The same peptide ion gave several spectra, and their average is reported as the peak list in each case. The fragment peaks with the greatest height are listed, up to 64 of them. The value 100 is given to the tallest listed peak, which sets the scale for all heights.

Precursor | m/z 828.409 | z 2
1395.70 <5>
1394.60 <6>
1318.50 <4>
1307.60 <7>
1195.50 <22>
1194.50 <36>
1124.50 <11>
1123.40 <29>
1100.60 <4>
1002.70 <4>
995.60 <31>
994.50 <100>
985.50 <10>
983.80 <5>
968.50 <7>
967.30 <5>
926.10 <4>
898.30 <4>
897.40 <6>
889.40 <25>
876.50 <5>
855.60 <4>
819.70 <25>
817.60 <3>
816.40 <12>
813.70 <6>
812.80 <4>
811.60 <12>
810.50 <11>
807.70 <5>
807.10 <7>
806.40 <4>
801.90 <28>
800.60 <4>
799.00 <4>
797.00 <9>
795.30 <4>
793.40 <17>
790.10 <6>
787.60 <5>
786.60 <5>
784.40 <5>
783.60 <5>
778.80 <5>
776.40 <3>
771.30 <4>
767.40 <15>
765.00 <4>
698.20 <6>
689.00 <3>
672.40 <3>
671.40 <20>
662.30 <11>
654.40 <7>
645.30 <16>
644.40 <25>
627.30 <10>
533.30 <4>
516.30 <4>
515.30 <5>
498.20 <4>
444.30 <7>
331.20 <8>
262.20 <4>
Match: NFSIAEPLIDM[+15.9949]AYR (prob. 99%)
Formula: C74H114N18O23S; Monoisotopic mass: 1654.8025 Da; Explained intensity: 60%; From protein: Cysteine synthase 2 (cys12, P87131); Residues: 298-311; Protein's organism: Schizosaccharomyces pombe; Stretches of unproven order: N1-F2, M11-A12, Y13-R14
Peak labels:
- b2+, 262.20
- b3-H2O+, 331.20
- b4-H2O+, 444.30
- b5-H2O+, 515.30
- b5+, 533.30
- b6-H2O+, 644.40
- b6+, 662.30
- y5+, 671.40
- y5+ isotope, 672.40
- y6-NH3+, 767.40
- parent-H2O++, 819.70
- y7+, 897.40
- y7+ isotope, 898.30
- b9-NH3+, 968.50
- b9+, 985.50
- y8+, 994.50
- y8+ isotope, 995.60
- b10+, 1100.60
- y9+, 1123.40
- y9+ isotope, 1124.50
- y10+, 1194.50
- y10+ isotope, 1195.50
- y11+, 1307.60
- b12+, 1318.50
- y12+, 1394.60
- y12+ isotope, 1395.70

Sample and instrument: Sample organism: Schizosaccharomyces pombe. Which fragmentation method? CID. Fragment m/z values are accurate only to about 0.5.